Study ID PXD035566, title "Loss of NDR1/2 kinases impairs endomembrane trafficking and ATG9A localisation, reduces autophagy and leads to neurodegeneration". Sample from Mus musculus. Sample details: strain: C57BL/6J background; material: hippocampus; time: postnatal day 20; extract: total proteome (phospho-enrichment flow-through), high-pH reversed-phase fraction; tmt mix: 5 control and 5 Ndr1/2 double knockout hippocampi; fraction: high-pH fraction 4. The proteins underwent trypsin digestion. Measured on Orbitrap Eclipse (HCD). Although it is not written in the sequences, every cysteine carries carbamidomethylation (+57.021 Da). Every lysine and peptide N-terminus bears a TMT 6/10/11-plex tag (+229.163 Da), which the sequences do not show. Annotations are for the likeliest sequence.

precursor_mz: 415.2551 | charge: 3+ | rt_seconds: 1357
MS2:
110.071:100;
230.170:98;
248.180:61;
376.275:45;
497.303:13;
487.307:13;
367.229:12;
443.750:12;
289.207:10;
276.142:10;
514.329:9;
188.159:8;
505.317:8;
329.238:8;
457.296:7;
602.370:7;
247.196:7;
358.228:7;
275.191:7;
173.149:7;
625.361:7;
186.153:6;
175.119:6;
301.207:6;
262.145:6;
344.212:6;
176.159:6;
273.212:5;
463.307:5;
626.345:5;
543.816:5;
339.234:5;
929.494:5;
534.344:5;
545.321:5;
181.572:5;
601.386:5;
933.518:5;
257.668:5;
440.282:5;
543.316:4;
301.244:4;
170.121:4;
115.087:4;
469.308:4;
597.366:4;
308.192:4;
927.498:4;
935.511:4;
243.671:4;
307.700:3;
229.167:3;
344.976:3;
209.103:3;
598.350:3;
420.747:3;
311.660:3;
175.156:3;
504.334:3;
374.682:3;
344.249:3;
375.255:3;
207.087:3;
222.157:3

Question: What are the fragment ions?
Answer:
| m/z | ion |
|---|---|
| 230.170 | intact tag |
| 376.275 | y1 |
| 497.303 | b3-NH3 |
| 487.307 | y2-H2O |
| 514.329 | b3 |
| 505.317 | y2 |
| 602.370 | y3 |
| 625.361 | b4-NH3 |
| 301.207 | b1 |
| 273.212 | a1 |
| 257.668 | b3^2 |
| 440.282 | b2-NH3 |

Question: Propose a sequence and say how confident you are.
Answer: ARGQPEK
Estimated probability: 95%

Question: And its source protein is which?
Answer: Synaptic vesicle glycoprotein 2C (Sv2c, Q69ZS6), residues 370 to 376.

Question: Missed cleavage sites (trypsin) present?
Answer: 1: after R2.

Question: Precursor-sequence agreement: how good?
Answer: Error in ppm: -1.2 (calculated m/z 415.2556).

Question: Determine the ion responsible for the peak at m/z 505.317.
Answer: m/z 505.317 is labelled y2, which refers to the last 2 residues (EK), charge 1+.